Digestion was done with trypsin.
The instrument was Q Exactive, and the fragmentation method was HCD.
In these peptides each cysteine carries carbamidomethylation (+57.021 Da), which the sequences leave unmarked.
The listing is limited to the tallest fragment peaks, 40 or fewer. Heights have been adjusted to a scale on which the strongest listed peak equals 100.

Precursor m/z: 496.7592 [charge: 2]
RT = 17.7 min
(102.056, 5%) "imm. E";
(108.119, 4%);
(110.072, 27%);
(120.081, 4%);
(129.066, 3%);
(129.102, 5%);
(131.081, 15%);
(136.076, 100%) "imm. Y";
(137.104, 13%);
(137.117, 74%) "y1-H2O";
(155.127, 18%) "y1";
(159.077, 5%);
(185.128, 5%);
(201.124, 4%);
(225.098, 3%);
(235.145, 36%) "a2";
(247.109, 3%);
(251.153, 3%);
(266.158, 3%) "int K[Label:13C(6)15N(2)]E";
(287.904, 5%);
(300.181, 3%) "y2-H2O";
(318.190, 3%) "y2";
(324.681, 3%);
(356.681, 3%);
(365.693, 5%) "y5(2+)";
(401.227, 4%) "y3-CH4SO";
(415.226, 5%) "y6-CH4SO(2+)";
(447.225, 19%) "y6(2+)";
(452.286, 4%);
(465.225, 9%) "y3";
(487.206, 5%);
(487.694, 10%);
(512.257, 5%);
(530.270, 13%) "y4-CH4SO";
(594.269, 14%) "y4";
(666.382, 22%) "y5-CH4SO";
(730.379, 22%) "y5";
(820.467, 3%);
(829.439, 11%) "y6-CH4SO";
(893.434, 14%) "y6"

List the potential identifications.
VYK[Label:13C(6)15N(2)]EM[Oxidation]YK[Label:13C(6)15N(2)] (prob. 99%)

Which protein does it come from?
Annexin A2 (ANXA2, P07355, Homo sapiens), residues 146 to 152; the same sequence is also encoded elsewhere (other genes: 1).

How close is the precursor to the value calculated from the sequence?
Error +1.9 ppm vs. calculated m/z 496.7583.

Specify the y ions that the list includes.
y1, y2, y3, y4, y5 and y6.

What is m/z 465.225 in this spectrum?
m/z 465.225 is y3: the last 3 residues (MYK), charge 1+.